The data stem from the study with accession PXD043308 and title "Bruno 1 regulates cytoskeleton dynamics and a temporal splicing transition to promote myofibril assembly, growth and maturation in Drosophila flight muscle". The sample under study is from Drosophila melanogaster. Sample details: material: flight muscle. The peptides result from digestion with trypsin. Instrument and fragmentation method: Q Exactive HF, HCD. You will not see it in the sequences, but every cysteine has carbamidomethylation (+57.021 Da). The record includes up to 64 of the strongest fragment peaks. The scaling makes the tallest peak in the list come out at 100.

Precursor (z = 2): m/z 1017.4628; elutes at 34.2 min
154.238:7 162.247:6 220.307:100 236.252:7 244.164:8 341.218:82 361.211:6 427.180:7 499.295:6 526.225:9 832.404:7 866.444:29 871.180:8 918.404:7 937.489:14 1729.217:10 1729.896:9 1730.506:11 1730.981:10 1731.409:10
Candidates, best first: {"PEAEQQNDANAPAGAGGDPPK": 0.90}
Molecular formula: C83H128N26O34 | Calculated mass: 2032.9086 Da | Share of listed intensity explained: 40% | Backbone bonds with an ion: 5 of 20 | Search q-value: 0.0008 | Order not fixed by the main ion series: P1-E4, Q5-N10, P12-D18, P20-K21
Fragment annotation: 244.164 -> y2, 341.218 -> y3, 866.444 -> y10, 937.489 -> y11, 427.180 -> b4